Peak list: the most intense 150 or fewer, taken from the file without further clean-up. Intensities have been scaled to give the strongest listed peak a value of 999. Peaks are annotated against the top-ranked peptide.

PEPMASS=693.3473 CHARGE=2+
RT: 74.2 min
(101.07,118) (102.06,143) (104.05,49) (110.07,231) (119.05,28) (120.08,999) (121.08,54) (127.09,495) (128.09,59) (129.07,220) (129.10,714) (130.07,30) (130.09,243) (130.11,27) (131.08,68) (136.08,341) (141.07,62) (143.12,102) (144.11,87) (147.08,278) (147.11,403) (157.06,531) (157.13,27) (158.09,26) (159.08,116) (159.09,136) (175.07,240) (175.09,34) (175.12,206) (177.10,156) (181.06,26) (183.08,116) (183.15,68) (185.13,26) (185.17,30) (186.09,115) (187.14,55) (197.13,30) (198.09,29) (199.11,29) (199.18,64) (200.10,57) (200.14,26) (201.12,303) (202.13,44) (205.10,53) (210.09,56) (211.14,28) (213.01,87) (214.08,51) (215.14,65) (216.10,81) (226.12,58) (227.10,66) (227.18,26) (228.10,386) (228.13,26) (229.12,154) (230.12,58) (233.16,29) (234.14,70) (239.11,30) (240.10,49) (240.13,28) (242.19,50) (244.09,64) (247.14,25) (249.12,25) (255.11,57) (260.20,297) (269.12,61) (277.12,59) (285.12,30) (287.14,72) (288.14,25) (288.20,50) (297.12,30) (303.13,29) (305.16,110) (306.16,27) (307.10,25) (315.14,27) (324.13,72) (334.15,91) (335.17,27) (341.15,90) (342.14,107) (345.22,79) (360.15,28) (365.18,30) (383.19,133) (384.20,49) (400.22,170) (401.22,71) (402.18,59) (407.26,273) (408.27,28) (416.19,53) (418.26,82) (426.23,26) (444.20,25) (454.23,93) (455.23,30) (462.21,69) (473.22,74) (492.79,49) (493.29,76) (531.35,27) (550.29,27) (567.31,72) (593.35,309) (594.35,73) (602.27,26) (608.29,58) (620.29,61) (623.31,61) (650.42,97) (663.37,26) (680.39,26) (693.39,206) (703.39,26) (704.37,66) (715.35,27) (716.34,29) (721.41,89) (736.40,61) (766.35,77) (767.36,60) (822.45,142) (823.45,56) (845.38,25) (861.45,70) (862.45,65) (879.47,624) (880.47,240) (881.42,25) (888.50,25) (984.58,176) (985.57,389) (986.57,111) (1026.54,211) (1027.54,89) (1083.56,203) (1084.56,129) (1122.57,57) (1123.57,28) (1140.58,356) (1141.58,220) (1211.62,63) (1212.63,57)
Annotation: 101.07 imm. Q; 120.08 imm. F; 121.08 imm. F+i; 129.07 internal AG; 129.10 y1-H2O; 130.09 y1-NH3; 130.11 y1-H2O+i; 131.08 internal SA-CO; 141.07 internal SA-H2O; 147.08 a2; 147.11 y1; 157.06 b2-H2O; 159.08 internal SA; 159.09 imm. W; 175.07 b2; 177.10 internal GF-CO; 186.09 internal AGG; 198.09 internal SAG-H2O; 205.10 internal GF; 216.10 internal SAG; 228.10 b3-H2O; 230.12 internal TQ; 242.19 y2-H2O; 260.20 y2; 269.12 internal GTQ-H2O; 285.12 b4-H2O; 287.14 internal GTQ; 303.13 b4; 334.15 internal WF; 342.14 b5-H2O; 360.15 b5; 407.26 y3; 408.27 y3+i; 416.19 internal TQW; 473.22 internal GTQW; 593.35 y4; 594.35 y4+i; 704.37 y5-NH3; 822.45 y6; 823.45 y6+i; 861.45 y7-H2O; 879.47 y7; 880.47 y7+i; 1026.54 y8; 1027.54 y8+i; 1083.56 y9; 1084.56 y9+i; 1122.57 y10-H2O; 1123.57 y10-H2O+i; 1140.58 y10; 1141.58 y10+i; 1211.62 y11; 1212.63 y11+i
Ranked matches:
1. SSAGGFGTQWFLK (99%)
Molecular formula: C65H92N16O18
Precursor mass error: +1.8 ppm
Bond coverage: 10 of 12
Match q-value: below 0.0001
Measured neutral mass: 1384.680 Da
Residues the ladder does not order: T8-Q9

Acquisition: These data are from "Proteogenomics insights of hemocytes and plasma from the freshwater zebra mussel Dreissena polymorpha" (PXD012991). organism=Dreissena polymorpha. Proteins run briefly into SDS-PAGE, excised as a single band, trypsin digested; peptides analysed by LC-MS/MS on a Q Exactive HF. The digesting enzyme was trypsin.